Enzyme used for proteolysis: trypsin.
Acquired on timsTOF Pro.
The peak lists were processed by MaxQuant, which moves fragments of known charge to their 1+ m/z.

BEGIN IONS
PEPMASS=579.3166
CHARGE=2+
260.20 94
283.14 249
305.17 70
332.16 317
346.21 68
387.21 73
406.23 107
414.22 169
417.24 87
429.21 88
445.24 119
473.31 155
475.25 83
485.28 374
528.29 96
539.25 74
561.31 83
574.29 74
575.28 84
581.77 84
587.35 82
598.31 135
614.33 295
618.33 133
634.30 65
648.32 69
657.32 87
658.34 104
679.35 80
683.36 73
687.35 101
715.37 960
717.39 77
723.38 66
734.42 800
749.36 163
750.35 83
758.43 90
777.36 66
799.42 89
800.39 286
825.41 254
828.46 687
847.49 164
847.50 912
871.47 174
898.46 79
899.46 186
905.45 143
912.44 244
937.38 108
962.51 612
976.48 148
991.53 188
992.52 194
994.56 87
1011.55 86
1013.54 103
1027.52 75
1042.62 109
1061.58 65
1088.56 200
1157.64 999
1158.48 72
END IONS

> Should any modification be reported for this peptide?
The answer is no.

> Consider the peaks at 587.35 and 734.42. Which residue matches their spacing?
Measured gap 147.07 versus residue mass 147.07: a match to phenylalanine (F).

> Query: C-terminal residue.
It is lysine (K).

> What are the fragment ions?
y4 = 473.31, y5 = 587.35, y6 = 734.42, y7 = 847.50, y8 = 994.56, b8 = 1011.55, y6-NH3 = 717.39, a2 = 283.14

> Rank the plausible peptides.
YFLFNKPTK (confidence 95%)

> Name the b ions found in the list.
b8.

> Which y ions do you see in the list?
y4, y5, y6, y7 and y8.

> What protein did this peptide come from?
N-acetyllactosaminide alpha-1,3-galactosyltransferase (Ggta1, P23336), residues 349 to 357.

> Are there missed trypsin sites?
No site was missed.